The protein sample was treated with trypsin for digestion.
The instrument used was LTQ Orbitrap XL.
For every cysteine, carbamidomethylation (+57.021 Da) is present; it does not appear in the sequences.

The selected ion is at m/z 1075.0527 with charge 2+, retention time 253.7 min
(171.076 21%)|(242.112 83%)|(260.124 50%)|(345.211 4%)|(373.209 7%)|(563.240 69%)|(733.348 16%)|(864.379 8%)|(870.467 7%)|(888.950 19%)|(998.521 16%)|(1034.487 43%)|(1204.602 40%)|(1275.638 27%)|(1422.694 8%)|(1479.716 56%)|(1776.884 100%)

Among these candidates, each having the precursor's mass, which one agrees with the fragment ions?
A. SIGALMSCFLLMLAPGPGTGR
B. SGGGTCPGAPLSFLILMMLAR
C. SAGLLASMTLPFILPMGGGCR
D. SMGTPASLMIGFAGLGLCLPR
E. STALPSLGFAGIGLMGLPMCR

Option E: STALPSLGFAGIGLMGLPMCR. Matching the b and y ions to the spectrum gives 0 for A, 0 for B, 1 for C, 0 for D and 12 for E.

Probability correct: 99%
Fragment matches: [(563.240, "y4"), (733.348, "y6 +GL"), (864.379, "y7 +M"), (1034.487, "y9 +GL"), (1204.602, "y11 +GI"), (1275.638, "y12 +A"), (1422.694, "y13 +F"), (1479.716, "y14 +G"), (1776.884, "y17 +PSL"), (888.950, "y17++"), (260.124, "b3 +STA"), (373.209, "b4 +L"), (171.076, "b2-H2O"), (242.112, "b3-H2O"), (345.211, "a4")]